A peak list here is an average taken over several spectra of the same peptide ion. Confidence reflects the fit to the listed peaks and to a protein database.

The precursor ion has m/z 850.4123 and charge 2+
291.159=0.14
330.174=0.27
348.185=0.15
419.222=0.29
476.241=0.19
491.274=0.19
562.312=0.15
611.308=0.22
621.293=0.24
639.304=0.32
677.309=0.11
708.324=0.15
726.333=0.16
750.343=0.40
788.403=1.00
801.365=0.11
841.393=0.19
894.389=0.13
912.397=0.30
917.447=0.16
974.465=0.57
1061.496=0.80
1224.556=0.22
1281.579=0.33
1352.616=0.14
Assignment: VTFAGYSGEPEASLSGK
Estimated probability: 0.99
Chemical formula: C75H114N18O27 | Monoisotopic mass: 1698.8101 Da | Intensity explained: 97%
Annotation:
- 291.159: y3
- 330.174: b3-H2O
- 348.185: b3
- 419.222: b4
- 476.241: b5
- 491.274: y5
- 562.312: y6
- 611.308: a6
- 621.293: b6-H2O
- 639.304: b6
- 708.324: b7-H2O
- 726.333: b7
- 750.343: y15^2
- 788.403: y8
- 841.393: p-H2O^2
- 894.389: b9-H2O
- 912.397: b9
- 917.447: y9
- 974.465: y10
- 1061.496: y11
- 1224.556: y12
- 1281.579: y13
- 1352.616: y14

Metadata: Taxonomy: Zea mays. The peptide ions were fragmented by CID.